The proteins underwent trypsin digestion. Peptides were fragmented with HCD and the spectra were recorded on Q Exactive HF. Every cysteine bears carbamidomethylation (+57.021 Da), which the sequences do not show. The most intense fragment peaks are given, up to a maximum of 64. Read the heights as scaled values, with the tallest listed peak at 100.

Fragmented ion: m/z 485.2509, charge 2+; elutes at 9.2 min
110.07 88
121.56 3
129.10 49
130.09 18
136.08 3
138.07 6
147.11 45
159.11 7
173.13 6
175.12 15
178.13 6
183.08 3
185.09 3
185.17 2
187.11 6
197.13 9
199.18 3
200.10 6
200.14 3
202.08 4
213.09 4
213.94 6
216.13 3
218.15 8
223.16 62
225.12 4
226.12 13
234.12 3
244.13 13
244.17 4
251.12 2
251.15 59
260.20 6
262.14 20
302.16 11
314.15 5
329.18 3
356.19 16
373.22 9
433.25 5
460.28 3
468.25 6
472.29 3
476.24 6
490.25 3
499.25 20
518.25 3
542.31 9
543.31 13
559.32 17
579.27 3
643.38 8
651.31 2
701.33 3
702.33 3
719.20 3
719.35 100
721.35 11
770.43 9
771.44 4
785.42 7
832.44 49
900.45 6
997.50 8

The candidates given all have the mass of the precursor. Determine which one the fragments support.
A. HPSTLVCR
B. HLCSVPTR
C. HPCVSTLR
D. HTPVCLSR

The answer is B. Ion matches (b and y): 2 for A, 7 for B, 2 for C and 2 for D.

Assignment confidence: almost certain
Fragment matches: [(719.35, "y6"), (110.07, "imm H"), (223.16, "a2"), (251.15, "b2"), (832.44, "y7"), (559.32, "y5"), (356.19, "y3-NH3"), (175.12, "y1"), (373.22, "y3"), (197.13, "internal VP"), (159.11, "internal SV-CO"), (187.11, "internal SV"), (476.24, "p-H2O++"), (579.27, "b5-H2O"), (472.29, "y4")]